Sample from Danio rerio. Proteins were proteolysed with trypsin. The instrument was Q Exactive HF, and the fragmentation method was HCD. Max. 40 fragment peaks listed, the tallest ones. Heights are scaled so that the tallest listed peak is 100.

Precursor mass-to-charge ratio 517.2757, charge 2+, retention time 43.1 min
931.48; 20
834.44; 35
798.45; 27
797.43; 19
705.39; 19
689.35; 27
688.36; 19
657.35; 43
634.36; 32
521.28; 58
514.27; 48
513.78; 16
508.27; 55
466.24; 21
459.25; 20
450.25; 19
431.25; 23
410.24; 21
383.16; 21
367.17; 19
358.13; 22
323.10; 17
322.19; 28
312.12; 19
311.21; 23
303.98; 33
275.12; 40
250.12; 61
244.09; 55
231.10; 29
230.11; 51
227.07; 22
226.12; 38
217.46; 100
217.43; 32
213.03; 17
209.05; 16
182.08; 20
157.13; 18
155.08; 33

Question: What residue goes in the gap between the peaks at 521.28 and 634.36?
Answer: Measured gap 113.08 versus residue mass 113.08: a match to leucine or isoleucine (L/I).

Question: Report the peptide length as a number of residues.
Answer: Residue count: 9.

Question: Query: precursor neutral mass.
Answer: 1032.537 Da; that is (m/z − 1.00728) times 2.

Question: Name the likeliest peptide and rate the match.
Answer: QAEALAQFR (very high, 99%)

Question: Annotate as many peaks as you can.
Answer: [(322.19, "y2"), (450.25, "y3"), (521.28, "y4"), (634.36, "y5"), (705.39, "y6"), (834.44, "y7"), (312.12, "b3-NH3"), (383.16, "b4-NH3"), (508.27, "parent-H2O²⁺")]

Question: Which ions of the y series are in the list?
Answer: y2, y3, y4, y5, y6 and y7.

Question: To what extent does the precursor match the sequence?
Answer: Theory gives m/z 517.2749; the error is then +1.6 ppm.